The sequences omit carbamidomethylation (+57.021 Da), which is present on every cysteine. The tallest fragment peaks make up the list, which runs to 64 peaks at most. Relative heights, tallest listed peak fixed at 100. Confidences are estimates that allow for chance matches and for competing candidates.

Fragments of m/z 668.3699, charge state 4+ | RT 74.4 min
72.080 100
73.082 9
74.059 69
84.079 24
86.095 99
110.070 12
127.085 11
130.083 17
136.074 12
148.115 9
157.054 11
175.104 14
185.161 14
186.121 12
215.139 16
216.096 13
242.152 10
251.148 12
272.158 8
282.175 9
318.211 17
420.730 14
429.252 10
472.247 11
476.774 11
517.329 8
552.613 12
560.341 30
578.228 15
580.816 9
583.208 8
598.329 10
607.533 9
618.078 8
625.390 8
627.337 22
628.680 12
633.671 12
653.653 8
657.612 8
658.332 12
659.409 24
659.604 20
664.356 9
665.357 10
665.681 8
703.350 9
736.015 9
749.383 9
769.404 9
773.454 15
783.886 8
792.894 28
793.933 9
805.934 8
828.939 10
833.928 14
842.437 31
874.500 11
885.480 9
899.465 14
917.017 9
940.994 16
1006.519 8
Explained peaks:
y2 318.21
y4 560.34
y5 659.41
y6 773.45
y7 874.50
b5 598.33
b7++ 420.73
b13++ 749.38
b14++ 792.89
b15++ 842.44
b18++ 1006.52
y4-NH3++ 272.16
b14-H2O++ 783.89
b15-NH3++ 833.93
b17-NH3++ 940.99
internal LT 215.14
internal TN 216.10
internal HL 251.15
immonium V 72.08
immonium T 74.06
immonium L/I 86.10
immonium H 110.07
immonium Y 136.07
immonium V iso1 73.08
ID: LAHLYEIGEDKDLSVLTNVELKK(carb)
Confidence in the match: 50%
Alternative assignments: LAHLYEIGEDKDLSVLTNVELK(carb)K (confidence 35%)
The fragments leave the site open.
From protein: Lysosomal alpha-mannosidase (L484_008686, W9R0K3)
Position in protein: 800-822
Observed mass: 2669.450 Da

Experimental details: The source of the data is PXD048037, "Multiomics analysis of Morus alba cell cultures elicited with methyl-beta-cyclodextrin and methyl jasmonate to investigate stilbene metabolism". Source species: Morus alba. Conditions of this sample: material: suspension culture cells; extract: total protein, phenol extraction, tryptic digest. Digestion protease: trypsin. MS/MS on 6550 iFunnel Q-TOF LC/MS, fragmentation by CID.